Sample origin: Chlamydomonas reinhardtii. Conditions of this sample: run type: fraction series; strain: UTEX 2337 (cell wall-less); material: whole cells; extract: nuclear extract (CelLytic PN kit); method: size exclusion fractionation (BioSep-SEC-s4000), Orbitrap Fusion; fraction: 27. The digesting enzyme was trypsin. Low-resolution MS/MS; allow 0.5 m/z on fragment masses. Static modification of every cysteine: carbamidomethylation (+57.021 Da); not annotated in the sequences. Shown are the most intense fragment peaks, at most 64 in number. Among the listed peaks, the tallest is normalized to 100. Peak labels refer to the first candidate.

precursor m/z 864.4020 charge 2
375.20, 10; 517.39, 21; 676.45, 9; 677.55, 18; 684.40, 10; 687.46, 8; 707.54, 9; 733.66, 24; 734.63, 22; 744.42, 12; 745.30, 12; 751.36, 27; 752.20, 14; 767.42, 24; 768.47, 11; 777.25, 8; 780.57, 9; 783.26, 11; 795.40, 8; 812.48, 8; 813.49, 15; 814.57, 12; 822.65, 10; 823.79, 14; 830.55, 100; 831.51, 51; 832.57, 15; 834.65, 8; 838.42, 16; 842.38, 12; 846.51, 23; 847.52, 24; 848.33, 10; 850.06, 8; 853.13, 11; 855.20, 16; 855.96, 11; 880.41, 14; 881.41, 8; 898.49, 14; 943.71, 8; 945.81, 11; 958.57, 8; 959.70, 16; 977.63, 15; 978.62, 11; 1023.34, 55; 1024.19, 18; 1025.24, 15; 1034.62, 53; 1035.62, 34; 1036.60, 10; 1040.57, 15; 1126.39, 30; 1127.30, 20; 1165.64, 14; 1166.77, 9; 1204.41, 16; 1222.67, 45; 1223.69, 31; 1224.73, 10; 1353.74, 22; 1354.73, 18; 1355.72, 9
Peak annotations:
mz,ion
375.20,b3
517.39,y4
677.55,y12²⁺
751.36,b7
752.20,b7 M+1
812.48,y7-H2O
813.49,y7-NH3
830.55,y7
831.51,y7 M+1
880.41,b8-H2O
881.41,b8-H2O M+1
898.49,b8
977.63,y8
978.62,y8 M+1
1034.62,y9
1035.62,y9 M+1
1165.64,y10
1166.77,y10 M+1
1222.67,y11
1223.69,y11 M+1
1353.74,y12
1354.73,y12 M+1
Matches:
1. TCIMGMGFPTDNQKK (high, 99%)
Error: +3.1 ppm
Bond coverage: 7 of 14
Organism: Chlamydomonas reinhardtii